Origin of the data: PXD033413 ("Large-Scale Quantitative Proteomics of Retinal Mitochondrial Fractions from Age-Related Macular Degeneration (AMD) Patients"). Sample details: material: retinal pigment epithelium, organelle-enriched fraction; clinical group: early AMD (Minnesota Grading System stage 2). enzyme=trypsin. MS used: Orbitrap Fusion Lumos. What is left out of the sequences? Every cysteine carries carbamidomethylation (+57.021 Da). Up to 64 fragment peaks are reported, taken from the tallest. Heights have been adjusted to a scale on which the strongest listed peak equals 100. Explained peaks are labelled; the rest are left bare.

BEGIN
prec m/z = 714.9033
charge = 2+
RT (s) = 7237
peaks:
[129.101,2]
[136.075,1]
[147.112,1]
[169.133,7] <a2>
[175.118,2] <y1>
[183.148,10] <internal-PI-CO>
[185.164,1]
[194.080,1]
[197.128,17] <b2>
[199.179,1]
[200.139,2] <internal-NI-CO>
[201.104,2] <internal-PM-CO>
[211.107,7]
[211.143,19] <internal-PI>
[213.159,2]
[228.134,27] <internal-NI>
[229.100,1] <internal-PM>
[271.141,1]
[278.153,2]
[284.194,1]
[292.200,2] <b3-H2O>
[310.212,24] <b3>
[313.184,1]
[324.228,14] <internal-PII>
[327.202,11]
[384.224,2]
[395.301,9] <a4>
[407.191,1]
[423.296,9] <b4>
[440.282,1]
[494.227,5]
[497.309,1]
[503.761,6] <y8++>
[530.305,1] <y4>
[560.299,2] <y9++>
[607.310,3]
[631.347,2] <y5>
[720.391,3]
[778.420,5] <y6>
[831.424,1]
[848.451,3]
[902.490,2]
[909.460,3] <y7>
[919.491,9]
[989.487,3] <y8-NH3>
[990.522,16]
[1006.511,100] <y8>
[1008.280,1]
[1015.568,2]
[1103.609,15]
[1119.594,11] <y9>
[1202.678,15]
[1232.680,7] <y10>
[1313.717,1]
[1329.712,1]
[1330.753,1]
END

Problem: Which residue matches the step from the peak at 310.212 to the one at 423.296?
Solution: Here the gap is 113.084, a match for leucine or isoleucine (L/I) with its residue mass of 113.084.

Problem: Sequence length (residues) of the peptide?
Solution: Residues: 12.

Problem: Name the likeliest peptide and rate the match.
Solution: VPIIPMFTQNIR
How sure: confident

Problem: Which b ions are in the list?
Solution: b2, b3 and b4.

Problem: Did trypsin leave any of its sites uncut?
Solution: No, none.